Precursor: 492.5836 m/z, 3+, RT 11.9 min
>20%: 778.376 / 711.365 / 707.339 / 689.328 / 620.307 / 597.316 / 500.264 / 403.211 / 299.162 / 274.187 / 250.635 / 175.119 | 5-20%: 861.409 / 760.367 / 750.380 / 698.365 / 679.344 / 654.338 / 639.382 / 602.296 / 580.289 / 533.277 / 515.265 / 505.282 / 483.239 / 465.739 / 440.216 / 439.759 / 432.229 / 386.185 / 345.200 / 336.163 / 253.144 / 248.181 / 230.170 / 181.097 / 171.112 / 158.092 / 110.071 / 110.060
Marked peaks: 158.092 (y1-NH3), 175.119 (y1), 230.170 (intact tag), 250.635 (y4++), 299.162 (y5++), 345.200 (b1), 386.185 (y3-NH3), 403.211 (y3), 432.229 (b2), 483.239 (y4-NH3), 500.264 (y4), 505.282 (a3), 515.265 (b3-H2O), 533.277 (b3), 580.289 (y5-NH3), 597.316 (y5), 602.296 (b4-H2O), 620.307 (b4), 679.344 (a5), 689.328 (b5-H2O), 698.365 (y6), 707.339 (b5), 750.380 (a6), 760.367 (b6-H2O), 778.376 (b6), 861.409 (b7-H2O)
Best match: [+229.1629]-DSTSSATPPPMR
Certainty: 99%
Formula: C58[13C]4H103N16[15N]O22S
Calculated monoisotopic mass: 1474.7289 Da
Share of listed intensity explained: 71%
Protein match: Rho GTPase-activating protein 17 (ARHGAP17, A0A8V0Z535)
Protein's organism: Gallus gallus
Order taken from the database: P10-M11

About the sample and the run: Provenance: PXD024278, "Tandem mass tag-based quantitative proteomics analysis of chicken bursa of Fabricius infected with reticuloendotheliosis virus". Sample source (organism): Gallus gallus. Sample details: strain: specific-pathogen-free chicken; material: bursa of Fabricius; fraction: 8. Digested with trypsin. MS instrument: Q Exactive Plus | fragmentation: HCD.